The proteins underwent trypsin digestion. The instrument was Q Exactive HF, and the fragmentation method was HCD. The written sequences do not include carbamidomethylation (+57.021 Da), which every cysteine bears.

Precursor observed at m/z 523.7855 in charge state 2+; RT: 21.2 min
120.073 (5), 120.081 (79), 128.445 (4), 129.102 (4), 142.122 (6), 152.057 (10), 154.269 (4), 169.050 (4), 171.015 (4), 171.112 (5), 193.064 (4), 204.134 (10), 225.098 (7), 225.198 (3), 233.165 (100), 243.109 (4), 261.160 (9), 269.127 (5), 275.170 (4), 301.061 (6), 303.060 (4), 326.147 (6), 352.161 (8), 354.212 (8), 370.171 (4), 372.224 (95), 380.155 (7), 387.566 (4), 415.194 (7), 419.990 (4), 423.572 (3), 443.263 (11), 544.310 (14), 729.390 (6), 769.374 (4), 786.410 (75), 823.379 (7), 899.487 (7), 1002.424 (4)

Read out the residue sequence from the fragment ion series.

The precursor ion at m/z 523.7855 carries charge 2+, so its neutral mass is 1045.556 Da.

y-ion ladder, read starting at the C-terminus, from H2O plus a proton (19.018):
y2 204.134: +185.116 = a mass that would fit G + K
y3 275.170: +71.036 = A
y4 372.224: +97.054 = P
y5 443.263: +71.039 = A
y6 544.310: +101.047 = T
y8 729.390: +185.080 = a mass that would fit A + N, or G + Q
y9 786.410: +57.020 = G
y10 899.487: +113.077 = L/I
MH+ minus the last y ion: 147.08 = F

So far the sequence reads FLG[185.080 Da]TAPA[185.116 Da], with masses in place of the unread parts. Each L may be isoleucine.

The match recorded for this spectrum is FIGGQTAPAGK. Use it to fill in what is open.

GQ weighs 185.080, for the gap of 185.080.
GK weighs 185.116, for the gap of 185.116.
The peptide's calculated mass is 1045.556 Da.

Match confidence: 99%
Marked peaks: {"a2": 233.165, "y4": 372.224, "Imm-F": 120.081, "y9": 786.410, "y6": 544.310, "y5": 443.263, "y2": 204.134, "b2": 261.160, "y4-18": 354.212, "y10": 899.487, "y8": 729.390, "int. IG": 171.112, "y1-18": 129.102, "y9-17": 769.374, "y3": 275.170, "int. GGQ": 243.109}